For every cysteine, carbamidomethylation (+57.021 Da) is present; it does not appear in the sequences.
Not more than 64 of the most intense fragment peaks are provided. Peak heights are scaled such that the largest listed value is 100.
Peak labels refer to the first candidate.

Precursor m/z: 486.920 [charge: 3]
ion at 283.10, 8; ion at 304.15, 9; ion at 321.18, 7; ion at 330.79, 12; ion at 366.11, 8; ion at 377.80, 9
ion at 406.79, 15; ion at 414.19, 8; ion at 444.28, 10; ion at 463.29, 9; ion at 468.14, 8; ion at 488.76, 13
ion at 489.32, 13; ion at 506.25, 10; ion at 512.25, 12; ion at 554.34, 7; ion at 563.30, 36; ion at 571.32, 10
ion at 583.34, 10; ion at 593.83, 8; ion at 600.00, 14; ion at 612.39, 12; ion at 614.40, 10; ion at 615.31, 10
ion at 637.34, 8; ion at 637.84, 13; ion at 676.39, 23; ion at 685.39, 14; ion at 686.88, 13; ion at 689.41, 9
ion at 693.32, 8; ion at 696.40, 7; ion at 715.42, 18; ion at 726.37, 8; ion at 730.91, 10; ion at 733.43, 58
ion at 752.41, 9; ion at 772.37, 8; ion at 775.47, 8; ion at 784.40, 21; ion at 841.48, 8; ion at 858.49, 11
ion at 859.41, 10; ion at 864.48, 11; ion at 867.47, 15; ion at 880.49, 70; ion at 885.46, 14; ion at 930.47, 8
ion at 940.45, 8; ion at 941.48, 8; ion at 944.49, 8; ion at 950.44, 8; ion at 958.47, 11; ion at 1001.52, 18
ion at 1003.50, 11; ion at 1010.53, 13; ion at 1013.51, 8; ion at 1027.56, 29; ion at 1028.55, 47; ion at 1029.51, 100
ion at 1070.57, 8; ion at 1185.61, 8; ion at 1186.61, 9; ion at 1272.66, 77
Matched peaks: 733.43 [y6]; 880.49 [y7 +F]; 1027.56 [y8 +F]; 1272.66 [y11 +SGT]; 1010.53 [y8-NH3]; 414.19 [b5-H2O]
Putative IDs:
#1 SVSGTFFYRVAPK: moderate
Observed mass: 1457.738 Da

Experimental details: Proteins were cut into peptides with trypsin. Source instrument: timsTOF Pro.